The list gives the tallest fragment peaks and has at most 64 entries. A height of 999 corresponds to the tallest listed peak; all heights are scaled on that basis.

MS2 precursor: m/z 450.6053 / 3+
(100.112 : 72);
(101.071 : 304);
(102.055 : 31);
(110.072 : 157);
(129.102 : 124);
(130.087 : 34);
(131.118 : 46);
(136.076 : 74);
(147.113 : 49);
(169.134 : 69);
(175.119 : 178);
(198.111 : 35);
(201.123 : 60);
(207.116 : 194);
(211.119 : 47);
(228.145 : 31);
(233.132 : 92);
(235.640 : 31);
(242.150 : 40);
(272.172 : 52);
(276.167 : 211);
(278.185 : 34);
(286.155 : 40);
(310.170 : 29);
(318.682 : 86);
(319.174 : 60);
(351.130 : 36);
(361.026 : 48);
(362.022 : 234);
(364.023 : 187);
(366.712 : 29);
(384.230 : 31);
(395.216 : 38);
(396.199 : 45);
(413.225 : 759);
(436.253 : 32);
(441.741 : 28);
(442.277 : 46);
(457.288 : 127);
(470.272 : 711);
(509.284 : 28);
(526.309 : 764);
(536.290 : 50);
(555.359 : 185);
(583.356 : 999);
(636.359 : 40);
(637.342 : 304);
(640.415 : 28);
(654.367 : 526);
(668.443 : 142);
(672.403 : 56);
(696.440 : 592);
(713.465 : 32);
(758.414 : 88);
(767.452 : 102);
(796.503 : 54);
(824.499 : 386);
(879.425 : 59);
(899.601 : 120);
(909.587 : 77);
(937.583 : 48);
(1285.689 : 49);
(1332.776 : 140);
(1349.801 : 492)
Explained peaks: y1+ 175.119 | y2+ 276.167 | y3+ 413.225 | y3++ 207.116 | y4+ 526.309 | y5+ 654.367 | y6+ 767.452 | y6++ 384.230 | b2+ 228.145 | b4+ 470.272 | b4++ 235.640 | b5+ 583.356 | b6+ 696.440 | b7+ 824.499 | b8+ 937.583 | y3-H2O+ 395.216 | y3-NH3+ 396.199 | y3-H2O++ 198.111 | y4-NH3+ 509.284 | y5-H2O+ 636.359 | y5-NH3+ 637.342 | y5-H2O++ 318.682 | y5-NH3++ 319.174 | b2-NH3+ 211.119 | a4+ 442.277 | a5+ 555.359 | a6+ 668.443 | a7+ 796.503 | a8+ 909.587 | p+ 1349.801 | internal-LQ 242.150 | imm(Q) 101.071 | imm(E) 102.055 | imm(H) 110.072
Leading candidate: ARLEILQIHTR, high
Modified residues: none
Mass error: +0.1 ppm
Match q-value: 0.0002
Species: Candidatus Nitrosocaldus
Measured neutral mass: 1348.794 Da
Order not fixed by the main ion series: A1-R2, L3-E4

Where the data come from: The specimen is from Candidatus Nitrosocaldus cavascurensis. Sample conditions: material: cell membrane fraction; medium: freshwater medium with 1 mM ammonium chloride and 1 mM pyruvate; setting: bioreactor batch culture at 68 °C, pH 7.0; extract: n-dodecyl-beta-D-maltoside solubilized membrane proteins, blue-native PAGE gel bands. Peptides were generated by digestion with trypsin. Run on Q Exactive HF. Charge deconvolution was applied to those fragments whose charge was readable.